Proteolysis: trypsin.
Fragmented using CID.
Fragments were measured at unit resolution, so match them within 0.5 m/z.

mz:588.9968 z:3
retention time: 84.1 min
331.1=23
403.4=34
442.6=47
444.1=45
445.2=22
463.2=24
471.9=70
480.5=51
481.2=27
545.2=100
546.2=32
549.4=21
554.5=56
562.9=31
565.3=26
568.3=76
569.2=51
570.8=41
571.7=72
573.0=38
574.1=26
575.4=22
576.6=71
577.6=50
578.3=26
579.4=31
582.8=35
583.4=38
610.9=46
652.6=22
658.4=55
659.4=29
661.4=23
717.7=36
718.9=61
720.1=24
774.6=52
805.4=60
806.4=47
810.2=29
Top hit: TKSN(deam)GADLTAFLTLLAK (85%)
Calculated monoisotopic mass: 1763.9669 Da; Mass error: +0.9 ppm; Explained intensity: 38%; Bond coverage: 7 of 16
Peak identities: 331.1 is y3 | 444.1 is y4 | 480.5 is b10++ | 545.2 is y5 | 546.2 is y5 isotope | 554.5 is b11++ | 610.9 is b12++ | 658.4 is y6 | 659.4 is y6 isotope | 661.4 is b13++ | 717.7 is b14++ | 774.6 is b15++ | 805.4 is y7 | 810.2 is b16++